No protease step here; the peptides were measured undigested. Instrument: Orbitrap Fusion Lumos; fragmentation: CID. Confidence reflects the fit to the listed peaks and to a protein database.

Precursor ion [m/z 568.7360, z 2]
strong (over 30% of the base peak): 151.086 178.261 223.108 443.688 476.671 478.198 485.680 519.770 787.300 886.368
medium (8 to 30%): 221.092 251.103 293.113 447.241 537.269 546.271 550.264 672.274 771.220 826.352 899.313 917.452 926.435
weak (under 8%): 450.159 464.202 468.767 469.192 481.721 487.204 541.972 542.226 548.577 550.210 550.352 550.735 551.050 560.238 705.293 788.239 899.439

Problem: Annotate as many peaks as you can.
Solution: 672.274 [y5] | 787.300 [y6] | 886.368 [y7] | 443.688 [y7^2+] | 251.103 [b2] | 826.352 [b7] | 478.198 [b8^2+] | 293.113 [y2-H2O] | 469.192 [b8-H2O^2+] | 223.108 [a2]

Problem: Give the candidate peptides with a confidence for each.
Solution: SYVDSHHEY
Estimated confidence: 0.99
Competing matches: -

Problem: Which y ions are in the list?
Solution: y5, y6 and y7.

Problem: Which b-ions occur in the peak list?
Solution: b2, b7 and b8.